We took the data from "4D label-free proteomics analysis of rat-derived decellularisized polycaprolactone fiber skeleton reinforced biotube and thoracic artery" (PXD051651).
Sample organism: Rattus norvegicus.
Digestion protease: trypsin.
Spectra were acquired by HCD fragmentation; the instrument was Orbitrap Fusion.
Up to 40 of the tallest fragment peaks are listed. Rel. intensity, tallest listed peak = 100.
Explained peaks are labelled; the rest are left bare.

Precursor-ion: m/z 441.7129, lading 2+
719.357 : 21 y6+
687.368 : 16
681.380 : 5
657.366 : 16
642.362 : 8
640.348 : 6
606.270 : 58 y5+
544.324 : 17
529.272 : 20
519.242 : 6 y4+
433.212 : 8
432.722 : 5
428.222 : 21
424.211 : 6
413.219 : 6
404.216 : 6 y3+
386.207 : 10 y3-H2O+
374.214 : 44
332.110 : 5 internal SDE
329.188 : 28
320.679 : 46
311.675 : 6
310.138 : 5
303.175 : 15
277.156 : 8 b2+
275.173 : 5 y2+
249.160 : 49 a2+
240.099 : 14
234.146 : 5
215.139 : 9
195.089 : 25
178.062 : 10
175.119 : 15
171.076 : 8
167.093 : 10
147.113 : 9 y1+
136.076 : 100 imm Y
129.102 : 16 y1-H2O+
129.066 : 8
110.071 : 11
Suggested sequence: YLSDEQK
Match confidence: 99%
Other candidates: nothing close
Modifications: none
Molecular formula: C38H59N9O15
Calculated monoisotopic mass: 881.4131 Da
Precursor mass error: -2.1 ppm
Bonds covered: 6 of 6